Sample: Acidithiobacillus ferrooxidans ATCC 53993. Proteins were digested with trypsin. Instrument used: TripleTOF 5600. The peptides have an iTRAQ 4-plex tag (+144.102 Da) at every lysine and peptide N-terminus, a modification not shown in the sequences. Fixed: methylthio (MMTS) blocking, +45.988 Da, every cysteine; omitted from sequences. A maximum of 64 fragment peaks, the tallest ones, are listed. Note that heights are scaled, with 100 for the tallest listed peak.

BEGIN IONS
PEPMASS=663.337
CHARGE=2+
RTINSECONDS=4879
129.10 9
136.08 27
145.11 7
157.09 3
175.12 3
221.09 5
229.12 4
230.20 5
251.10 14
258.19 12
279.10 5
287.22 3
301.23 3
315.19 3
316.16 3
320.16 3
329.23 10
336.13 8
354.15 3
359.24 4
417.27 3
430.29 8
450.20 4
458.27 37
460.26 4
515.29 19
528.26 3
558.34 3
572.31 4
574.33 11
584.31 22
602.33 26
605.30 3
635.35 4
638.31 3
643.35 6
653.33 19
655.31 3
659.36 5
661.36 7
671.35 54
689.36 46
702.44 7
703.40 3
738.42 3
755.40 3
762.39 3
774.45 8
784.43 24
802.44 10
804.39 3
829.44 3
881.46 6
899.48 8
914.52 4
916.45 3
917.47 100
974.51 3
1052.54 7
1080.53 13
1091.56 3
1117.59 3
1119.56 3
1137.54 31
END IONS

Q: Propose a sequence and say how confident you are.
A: LAEGSSIDYGVA
Match confidence: 0.99
Also possible: none found

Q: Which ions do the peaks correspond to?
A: 136.08 Y immonium; 145.11 cleaved tag; 221.09 internal YG; 229.12 internal ID; 230.20 a1; 258.19 b1; 301.23 a2; 320.16 internal YGV; 329.23 b2; 458.27 b3; 515.29 b4; 574.33 a5; 584.31 b5-H2O; 602.33 b5; 661.36 a6; 671.35 b6-H2O; 689.36 b6; 774.45 a7; 784.43 b7-H2O; 802.44 b7; 917.47 b8; 1052.54 a9; 1080.53 b9; 1137.54 b10